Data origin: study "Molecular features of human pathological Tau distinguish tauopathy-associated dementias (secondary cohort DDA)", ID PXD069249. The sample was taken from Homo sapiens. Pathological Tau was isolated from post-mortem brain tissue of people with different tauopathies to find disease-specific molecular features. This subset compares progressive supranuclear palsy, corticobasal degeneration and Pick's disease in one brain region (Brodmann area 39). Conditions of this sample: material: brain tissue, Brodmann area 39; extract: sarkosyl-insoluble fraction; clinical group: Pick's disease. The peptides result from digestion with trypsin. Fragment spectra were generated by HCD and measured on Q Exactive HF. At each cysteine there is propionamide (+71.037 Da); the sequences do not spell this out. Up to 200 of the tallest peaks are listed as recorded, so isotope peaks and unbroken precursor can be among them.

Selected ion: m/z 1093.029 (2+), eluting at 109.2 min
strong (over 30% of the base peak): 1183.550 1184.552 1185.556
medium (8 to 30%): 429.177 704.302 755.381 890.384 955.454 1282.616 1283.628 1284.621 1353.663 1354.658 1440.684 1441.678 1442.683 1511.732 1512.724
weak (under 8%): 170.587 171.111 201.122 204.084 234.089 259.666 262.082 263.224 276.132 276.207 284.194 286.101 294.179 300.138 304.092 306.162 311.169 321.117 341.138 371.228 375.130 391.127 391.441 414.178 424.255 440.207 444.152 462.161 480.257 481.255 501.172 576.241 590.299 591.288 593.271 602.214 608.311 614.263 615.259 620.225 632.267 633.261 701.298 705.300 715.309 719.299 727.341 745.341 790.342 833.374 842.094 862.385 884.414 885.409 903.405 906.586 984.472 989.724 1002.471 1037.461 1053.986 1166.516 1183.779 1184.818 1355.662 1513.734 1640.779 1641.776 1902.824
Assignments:
1183.550  y9
1184.552  y9 isotope
1185.556  y9 2nd isotope
1282.616  y10
1440.684  y12
1283.628  y10 isotope
704.302  int(PMAEFQ)
1441.678  y12 isotope
1511.732  y13
755.381  y5
1353.663  y11
1354.658  y11 isotope
429.177  int(PMAE)
1442.683  y12 2nd isotope
955.454  y7
1512.724  y13 isotope
1284.621  y10 2nd isotope
1513.734  y13 2nd isotope
294.179  y2
608.311  y4
375.130  int(CEA)
462.161  int(SCEA)
884.414  y6
1355.662  y11 2nd isotope
171.111  b2
480.257  y3
262.082  int(SC)
576.241  int(PMAEF)
705.300  int(PMAEFQ) isotope
284.194  b3
1641.776  y14 isotope
201.122  int(LS)
745.341  b7
1166.516  y9-NH3
984.472  b10-H2O
371.228  b4
1640.779  y14
727.341  b7-H2O
304.092  int(CE)
903.405  b9
1002.471  b10
591.288  y4-NH3
391.127  int(SCE)
590.299  y4-H2O
276.132  int(FQ)
300.138  int(PMA)
234.089  int(SC-CO)
Potential peptides:
1) GILSCEASAVPMAEFQWFK (99%)
PTMs: only the fixed ones; Elemental formula: C100H149N23O28S2; Explained intensity: 84%; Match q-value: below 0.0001; Taxon: Homo sapiens; Precursor neutral mass: 2184.043 Da; Order not fixed by the main ion series: G1-I2, P11-M12, F18-K19